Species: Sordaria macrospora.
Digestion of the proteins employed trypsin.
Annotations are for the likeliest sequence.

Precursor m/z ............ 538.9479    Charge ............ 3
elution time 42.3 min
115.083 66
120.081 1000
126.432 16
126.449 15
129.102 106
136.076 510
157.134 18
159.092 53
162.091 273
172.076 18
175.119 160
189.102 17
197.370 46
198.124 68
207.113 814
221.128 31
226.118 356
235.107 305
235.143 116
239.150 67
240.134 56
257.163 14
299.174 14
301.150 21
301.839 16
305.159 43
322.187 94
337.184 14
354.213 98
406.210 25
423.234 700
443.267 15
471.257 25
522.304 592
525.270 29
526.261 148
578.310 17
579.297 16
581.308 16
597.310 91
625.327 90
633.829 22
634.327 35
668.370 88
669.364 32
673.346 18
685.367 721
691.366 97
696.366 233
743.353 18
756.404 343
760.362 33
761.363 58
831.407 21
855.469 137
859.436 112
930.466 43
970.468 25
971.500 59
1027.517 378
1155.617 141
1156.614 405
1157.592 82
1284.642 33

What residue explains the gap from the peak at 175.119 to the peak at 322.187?
That is a gap of 147.068, so it matches phenylalanine (F) (residue mass 147.068).

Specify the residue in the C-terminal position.
Arginine [R].

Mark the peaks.
175.119  y1 +R
322.187  y2 +F
423.234  y3 +T
522.304  y4 +V
685.367  y5 +Y
756.404  y6 +A
855.469  y7 +V
1027.517  y9 +GD
1155.617  y10 +K
578.310  y10^2
235.107  b2 +FS
760.362  b7
859.436  b8 +V
930.466  b9 +A
305.159  y2-NH3
406.210  y3-NH3
633.829  y11-NH3^2
207.113  a2
198.124  int PQ-CO
226.118  int PQ
301.150  int KGD
354.213  int PQK
526.261  int PQKGD
625.327  int PQKGDV
120.081  imm F
136.076  imm Y

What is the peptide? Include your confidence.
FSPQKGDVAYVTFR
Confidence: 0.99

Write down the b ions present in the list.
b2, b7, b8 and b9.

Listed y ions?
y1, y2, y3, y4, y5, y6, y7, y9 and y10.

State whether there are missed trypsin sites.
The missed-cleavage count is 1, with no cut after K5.